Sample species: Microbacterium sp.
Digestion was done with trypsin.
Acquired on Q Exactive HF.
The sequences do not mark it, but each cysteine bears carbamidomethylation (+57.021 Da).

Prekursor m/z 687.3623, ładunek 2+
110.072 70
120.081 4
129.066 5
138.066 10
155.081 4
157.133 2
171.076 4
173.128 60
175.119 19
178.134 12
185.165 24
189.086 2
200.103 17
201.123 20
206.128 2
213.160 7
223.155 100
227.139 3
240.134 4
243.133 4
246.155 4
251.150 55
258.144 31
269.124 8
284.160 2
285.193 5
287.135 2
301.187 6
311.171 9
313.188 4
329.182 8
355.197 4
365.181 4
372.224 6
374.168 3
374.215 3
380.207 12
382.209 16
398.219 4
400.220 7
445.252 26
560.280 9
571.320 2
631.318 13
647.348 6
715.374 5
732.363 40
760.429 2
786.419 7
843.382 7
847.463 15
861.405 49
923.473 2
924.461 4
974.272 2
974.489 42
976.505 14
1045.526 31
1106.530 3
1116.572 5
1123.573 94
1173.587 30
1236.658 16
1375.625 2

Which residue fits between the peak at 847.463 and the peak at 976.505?
Here the gap is 129.042, a match for glutamate (E) with its residue mass of 129.043.

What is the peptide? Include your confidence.
HIFESINGSLTR
Match confidence: almost certain

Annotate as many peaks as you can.
ion	m/z
imm(H)	110.07
imm(F)	120.08
y(1)	175.12
a(2)	223.16
b(2)	251.15
y(3)-NH3	372.22
b(3)-H2O	380.21
b(3)	398.22
y(6)	647.35
y(7)	760.43
y(8)	847.46
y(9)	976.51
y(10)	1123.57
y(11)	1236.66
Likely also present: SIGAALETADAQAR, charge 2, m/z 687.36; its peaks: b(2) 201.12, y(2) 246.16, b(3) 258.14, b(4) 329.18, y(3) 374.22, b(5) 400.22, y(4) 445.25, y(5) 560.28, y(6) 631.32, y(7) 732.36, y(8) 861.41, y(9) 974.49, y(10) 1045.53, y(12) 1173.59